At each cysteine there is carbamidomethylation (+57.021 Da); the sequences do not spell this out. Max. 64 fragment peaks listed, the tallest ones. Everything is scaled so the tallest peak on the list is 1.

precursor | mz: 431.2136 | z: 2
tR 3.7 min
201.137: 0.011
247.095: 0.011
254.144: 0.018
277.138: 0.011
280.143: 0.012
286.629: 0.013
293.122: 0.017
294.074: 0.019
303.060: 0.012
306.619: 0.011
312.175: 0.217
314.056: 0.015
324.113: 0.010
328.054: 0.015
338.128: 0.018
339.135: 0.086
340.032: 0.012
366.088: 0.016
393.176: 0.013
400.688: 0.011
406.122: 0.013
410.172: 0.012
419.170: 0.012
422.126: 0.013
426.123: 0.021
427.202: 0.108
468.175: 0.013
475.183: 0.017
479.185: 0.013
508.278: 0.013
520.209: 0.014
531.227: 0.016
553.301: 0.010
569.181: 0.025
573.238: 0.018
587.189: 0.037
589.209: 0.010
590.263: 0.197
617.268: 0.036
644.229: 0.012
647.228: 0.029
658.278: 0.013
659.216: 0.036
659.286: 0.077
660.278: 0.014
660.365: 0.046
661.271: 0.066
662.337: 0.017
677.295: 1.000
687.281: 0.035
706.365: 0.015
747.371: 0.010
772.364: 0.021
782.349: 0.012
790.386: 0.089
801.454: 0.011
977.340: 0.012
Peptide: ALSYDHR
Reliability: firm
Mods: none; Precursor error: -1.6 ppm; Share of listed intensity explained: 66%; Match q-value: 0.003; Specificity: one end was not made by the enzyme
Fragment annotation: y4-H2O++ = 286.629 | y2 = 312.175 | y3-NH3 = 410.172 | y3 = 427.202 | y4-NH3 = 573.238 | y4 = 590.263 | y5-H2O = 659.286 | y5 = 677.295 | y6-H2O = 772.364 | y6 = 790.386

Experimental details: Digestion was done with trypsin. The mass spectrometer was timsTOF Pro.